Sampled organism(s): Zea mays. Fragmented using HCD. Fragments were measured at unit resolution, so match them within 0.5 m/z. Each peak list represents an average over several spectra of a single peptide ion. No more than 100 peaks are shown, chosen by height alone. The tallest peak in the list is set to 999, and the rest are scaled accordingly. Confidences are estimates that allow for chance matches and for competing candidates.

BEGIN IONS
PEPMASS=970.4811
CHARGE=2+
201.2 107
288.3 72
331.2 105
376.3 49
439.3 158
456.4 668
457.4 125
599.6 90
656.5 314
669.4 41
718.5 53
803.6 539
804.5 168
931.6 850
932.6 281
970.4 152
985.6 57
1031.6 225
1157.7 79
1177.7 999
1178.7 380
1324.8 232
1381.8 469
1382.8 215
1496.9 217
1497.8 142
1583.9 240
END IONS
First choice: LDQSDGFFVQFEAPALR (prob. 0.99)
Chemical formula: C89H130N22O27 | Intensity explained: 88% | Cleavages seen: 10 of 16 | Residues whose order the peaks leave open: L1-Q3, F8-V9, E12-A13, P14-A15, L16-R17
What each peak is: y(2) +LR 288.3, y(4) +PA 456.4, y(6) +EA 656.5, y(7) +F 803.6, y(8) +Q 931.6, y(10) +FV 1177.7, y(11) +F 1324.8, y(12) +G 1381.8, y(13) +D 1496.9, y(14) +S 1583.9, y(4)-NH3 439.3, a(2) 201.2, y(4) 13C 457.4, y(7) 13C 804.5, y(8) 13C 932.6, y(10) 13C 1178.7, y(12) 13C 1382.8, y(13) 13C 1497.8